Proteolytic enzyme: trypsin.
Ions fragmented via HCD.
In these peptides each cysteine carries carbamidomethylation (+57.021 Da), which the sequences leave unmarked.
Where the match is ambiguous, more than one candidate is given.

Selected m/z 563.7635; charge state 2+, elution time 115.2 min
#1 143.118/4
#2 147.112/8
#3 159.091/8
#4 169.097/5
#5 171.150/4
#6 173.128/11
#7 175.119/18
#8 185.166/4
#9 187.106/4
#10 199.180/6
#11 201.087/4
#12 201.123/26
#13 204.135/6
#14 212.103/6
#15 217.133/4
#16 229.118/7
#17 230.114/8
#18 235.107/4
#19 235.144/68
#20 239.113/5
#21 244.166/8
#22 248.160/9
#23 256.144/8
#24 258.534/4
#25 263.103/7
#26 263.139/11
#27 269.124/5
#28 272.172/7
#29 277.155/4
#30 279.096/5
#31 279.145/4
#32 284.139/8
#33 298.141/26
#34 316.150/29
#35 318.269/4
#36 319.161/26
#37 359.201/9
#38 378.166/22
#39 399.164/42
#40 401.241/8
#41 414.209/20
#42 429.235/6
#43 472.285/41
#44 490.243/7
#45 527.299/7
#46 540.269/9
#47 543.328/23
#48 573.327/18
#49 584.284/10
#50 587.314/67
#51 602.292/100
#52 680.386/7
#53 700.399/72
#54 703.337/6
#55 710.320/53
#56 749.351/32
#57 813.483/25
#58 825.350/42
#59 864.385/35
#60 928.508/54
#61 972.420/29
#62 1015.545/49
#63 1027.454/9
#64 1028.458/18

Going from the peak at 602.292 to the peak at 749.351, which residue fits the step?
gap=147.059; residue=phenylalanine (F); residue mass=147.068

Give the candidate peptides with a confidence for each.
* VYDFPWDGK - 0.99

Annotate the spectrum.
147.112 y1, 159.091 W immonium, 187.106 y2-17, 204.135 y2, 235.144 a2, 263.139 b2, 319.161 y3, 378.166 b3, 399.164 internal-PWD, 584.284 y5-18, 602.292 y5, 749.351 y6, 864.385 y7, 1027.454 y8

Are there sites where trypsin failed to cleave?
Zero missed sites.